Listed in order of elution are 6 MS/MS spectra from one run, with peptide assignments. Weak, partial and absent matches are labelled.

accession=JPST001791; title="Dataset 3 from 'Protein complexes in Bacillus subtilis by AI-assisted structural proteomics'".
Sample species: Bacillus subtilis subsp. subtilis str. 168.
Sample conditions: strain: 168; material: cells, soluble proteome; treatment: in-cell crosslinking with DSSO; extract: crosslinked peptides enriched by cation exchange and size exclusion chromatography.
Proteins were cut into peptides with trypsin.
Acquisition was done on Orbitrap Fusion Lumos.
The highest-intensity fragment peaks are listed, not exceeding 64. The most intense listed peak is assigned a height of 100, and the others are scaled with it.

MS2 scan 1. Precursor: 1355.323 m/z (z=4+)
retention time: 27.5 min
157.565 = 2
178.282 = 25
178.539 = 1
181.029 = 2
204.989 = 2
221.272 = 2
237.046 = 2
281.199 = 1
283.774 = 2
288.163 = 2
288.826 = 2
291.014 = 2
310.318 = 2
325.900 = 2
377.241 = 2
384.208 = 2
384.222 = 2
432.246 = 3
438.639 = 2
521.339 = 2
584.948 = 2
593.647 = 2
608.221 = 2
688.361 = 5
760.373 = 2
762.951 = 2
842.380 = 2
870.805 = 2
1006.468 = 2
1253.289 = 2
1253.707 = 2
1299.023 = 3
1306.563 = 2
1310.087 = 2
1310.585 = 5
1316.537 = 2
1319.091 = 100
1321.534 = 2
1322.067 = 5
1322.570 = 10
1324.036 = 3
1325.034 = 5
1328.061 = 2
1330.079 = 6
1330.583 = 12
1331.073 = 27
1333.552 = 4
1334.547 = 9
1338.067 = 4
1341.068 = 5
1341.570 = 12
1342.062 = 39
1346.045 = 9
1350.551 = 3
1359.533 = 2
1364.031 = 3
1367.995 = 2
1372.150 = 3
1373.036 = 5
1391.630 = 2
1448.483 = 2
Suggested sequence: no peptide assigned
Precursor neutral mass: 5417.263 Da

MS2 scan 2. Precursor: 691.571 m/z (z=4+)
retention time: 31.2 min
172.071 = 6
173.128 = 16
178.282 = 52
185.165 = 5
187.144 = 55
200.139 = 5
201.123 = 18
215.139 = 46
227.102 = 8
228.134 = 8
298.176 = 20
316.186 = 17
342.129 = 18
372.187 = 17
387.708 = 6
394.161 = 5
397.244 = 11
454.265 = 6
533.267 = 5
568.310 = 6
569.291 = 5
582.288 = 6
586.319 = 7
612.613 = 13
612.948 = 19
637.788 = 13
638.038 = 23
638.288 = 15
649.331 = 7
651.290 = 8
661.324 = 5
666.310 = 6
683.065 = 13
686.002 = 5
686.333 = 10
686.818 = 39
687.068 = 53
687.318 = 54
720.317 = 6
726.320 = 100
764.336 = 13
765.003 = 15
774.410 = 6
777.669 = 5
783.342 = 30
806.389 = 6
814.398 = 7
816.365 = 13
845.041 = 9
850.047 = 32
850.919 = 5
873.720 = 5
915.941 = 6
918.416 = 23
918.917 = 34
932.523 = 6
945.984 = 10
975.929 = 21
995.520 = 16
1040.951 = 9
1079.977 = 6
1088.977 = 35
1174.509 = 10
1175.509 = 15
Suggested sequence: not identified
Precursor neutral mass: 2762.255 Da

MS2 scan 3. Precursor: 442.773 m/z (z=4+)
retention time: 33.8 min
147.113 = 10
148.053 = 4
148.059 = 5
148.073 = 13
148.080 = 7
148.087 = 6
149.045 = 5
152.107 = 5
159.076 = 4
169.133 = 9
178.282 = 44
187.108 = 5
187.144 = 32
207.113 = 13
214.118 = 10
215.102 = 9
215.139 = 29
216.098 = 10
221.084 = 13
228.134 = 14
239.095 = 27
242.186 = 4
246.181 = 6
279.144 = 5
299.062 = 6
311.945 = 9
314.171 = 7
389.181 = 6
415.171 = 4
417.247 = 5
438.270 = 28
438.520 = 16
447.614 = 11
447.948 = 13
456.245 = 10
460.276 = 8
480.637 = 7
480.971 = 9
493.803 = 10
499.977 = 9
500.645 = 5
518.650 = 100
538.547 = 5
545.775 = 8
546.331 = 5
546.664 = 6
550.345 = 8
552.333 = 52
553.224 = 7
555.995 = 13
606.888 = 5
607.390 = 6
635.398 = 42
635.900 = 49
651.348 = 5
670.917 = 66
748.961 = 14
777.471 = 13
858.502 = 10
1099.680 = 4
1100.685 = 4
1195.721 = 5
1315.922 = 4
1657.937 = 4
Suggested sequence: LTGGVAGLLKGNKVDVVK, 0.99
Monoisotopic mass: 1767.0618 Da
Intensity explained: 69%
Backbone bonds with an ion: 13 of 17
Protein match: Dihydrolipoyl dehydrogenase (pdhD, P21880)
Precursor neutral mass: 1767.063 Da
Order not shown by the fragments: G11-V14, D15-V16
Assignments:
- 147.113: y(1)
- 159.076: internal TG
- 187.108: internal VD-CO
- 187.144: a(2)
- 214.118: internal GGV
- 215.102: internal VD
- 215.139: b(2)
- 216.098: internal TGG
- 228.134: internal GVA
- 242.186: internal LK
- 246.181: y(2)
- 314.171: internal VDV
- 438.270: parent-H2O++++
- 438.520: parent-NH3++++
- 447.614: y(13)+++
- 447.948: y(13)+++ M+1
- 460.276: y(4)
- 480.637: y(14)+++
- 480.971: y(14)+++ M+1
- 493.803: y(9)++
- 518.650: y(16)+++
- 550.345: y(10)++
- 552.333: y(17)+++
- 606.888: y(11)++
- 607.390: y(11)++ M+1
- 635.398: y(12)++
- 635.900: y(12)++ M+1
- 670.917: y(13)++
- 748.961: y(15)++
- 777.471: y(16)++
- 858.502: y(8)
- 1099.680: y(10)
- 1100.685: y(10) M+1

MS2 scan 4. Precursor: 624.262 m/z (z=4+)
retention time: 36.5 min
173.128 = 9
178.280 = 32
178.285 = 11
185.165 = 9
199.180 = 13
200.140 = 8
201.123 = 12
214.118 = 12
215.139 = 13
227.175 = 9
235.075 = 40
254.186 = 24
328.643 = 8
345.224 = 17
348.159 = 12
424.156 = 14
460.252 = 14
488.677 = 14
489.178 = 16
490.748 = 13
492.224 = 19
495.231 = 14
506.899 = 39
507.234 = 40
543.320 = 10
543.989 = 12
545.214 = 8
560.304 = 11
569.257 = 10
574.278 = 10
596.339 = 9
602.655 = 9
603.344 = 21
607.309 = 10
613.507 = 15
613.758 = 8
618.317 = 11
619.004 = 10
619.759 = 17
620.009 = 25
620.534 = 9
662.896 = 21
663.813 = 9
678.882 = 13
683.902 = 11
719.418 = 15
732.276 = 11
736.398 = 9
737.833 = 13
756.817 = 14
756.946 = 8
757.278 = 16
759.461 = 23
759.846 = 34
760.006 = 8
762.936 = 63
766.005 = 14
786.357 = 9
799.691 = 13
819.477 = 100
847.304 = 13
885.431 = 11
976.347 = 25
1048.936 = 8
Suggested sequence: no peptide assigned
Precursor neutral mass: 2493.019 Da

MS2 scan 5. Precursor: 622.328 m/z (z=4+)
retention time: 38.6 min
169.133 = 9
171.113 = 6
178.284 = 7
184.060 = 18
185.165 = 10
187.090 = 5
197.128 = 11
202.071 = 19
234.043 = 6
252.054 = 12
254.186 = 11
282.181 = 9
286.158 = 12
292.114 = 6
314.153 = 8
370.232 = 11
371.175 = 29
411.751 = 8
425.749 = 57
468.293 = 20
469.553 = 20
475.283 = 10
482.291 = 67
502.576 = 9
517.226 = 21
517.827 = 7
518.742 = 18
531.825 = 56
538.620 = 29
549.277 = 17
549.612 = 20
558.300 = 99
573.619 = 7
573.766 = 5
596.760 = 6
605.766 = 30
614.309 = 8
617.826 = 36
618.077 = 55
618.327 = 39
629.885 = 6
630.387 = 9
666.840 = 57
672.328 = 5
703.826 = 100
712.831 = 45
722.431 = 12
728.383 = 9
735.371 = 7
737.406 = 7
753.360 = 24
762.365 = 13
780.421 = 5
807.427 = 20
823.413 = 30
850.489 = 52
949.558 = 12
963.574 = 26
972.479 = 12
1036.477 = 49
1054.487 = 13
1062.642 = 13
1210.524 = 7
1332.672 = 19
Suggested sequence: IGIRPGQQIVPVC[+71.0371]PFTTM[+15.9949]ANEK, 0.90
Protein match: Putative aminopeptidase YtoP (ytoP, O34924)
Precursor neutral mass: 2485.283 Da
Assignments:
- 169.133: internal VP-CO
- 171.113: b(2)
- 187.090: y(3)-NH3++
- 197.128: internal VP
- 371.175: internal PVC[+71.0371]
- 425.749: b(8)++
- 482.291: b(9)++
- 518.742: y(9)-H2O++
- 531.825: b(10)++
- 605.766: y(10)-H2O++
- 617.826: parent-H2O++++
- 618.077: parent-NH3++++
- 618.327: parent-NH3++++ M+1
- 629.885: b(12)++
- 630.387: b(12)++ M+1
- 703.826: y(12)-H2O++
- 712.831: y(12)++
- 722.431: b(7)
- 753.360: y(13)-H2O++
- 762.365: y(13)++
- 850.489: b(8)
- 963.574: b(9)
- 1036.477: y(9)-H2O
- 1054.487: y(9)
- 1062.642: b(10)
- 1210.524: y(10)-H2O

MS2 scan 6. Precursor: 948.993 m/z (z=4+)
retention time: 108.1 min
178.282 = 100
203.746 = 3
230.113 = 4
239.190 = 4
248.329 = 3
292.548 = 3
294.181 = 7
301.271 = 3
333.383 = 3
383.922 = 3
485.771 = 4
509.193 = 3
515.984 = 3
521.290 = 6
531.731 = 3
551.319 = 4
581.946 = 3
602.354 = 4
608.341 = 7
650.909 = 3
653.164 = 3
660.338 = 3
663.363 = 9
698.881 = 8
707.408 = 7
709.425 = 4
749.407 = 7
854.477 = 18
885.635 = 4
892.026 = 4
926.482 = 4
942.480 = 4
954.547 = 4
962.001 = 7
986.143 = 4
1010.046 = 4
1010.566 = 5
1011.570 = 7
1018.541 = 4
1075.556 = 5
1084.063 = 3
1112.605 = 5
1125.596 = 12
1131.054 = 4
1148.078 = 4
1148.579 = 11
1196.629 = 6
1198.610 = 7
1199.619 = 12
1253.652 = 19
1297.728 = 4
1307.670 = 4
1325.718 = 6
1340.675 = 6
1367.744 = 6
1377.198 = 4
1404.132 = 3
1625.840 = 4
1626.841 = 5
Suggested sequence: no reliable match
Precursor neutral mass: 3791.943 Da